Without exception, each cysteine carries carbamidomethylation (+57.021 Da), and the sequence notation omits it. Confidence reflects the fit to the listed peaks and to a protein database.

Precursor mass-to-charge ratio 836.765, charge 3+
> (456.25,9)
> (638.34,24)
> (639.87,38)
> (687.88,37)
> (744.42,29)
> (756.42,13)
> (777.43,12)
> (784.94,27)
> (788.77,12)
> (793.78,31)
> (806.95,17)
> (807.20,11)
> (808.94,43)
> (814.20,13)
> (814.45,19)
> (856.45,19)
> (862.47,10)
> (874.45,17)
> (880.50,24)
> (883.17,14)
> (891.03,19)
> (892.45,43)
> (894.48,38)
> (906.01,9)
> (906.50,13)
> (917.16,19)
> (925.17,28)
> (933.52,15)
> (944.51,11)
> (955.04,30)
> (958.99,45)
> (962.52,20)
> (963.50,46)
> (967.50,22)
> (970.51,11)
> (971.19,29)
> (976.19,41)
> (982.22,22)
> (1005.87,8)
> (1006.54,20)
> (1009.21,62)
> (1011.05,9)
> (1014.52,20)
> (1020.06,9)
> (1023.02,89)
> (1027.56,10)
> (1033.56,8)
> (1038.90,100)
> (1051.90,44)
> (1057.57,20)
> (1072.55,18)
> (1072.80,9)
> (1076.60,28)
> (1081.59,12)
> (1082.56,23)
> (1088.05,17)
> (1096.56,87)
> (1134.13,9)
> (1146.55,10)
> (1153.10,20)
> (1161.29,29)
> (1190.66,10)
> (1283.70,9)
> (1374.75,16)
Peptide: IQVRLGEHNIDVLEGNEQFINA, probability 0.90
Formula: C109H174N32O36
Calculated monoisotopic mass: 2507.2769 Da
Bond coverage: 10 of 21
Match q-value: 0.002
Protein: Trypsin (P00761)
Taxon: Sus scrofa
Precursor neutral mass: 2507.273 Da
Cleavage: one end was not made by the enzyme
What each peak is:
b11 2+: 638.34
b12 2+: 687.88
b13 2+: 744.42
b14 2+: 808.94
b16 2+: 894.48
b8: 933.52
b17 2+: 958.99
b18-NH3 2+: 1014.52
b18 2+: 1023.02
b19-NH3 2+: 1088.05
b19 2+: 1096.56
b20 2+: 1153.10
b12: 1374.75

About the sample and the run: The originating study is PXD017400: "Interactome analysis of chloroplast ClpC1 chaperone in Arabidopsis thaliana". The sample originates from Arabidopsis thaliana. Experimental condition: material: rosette leaf, StrepTactin affinity eluate. Protein digestion was performed with trypsin. What were the spectra measured on? Q Exactive.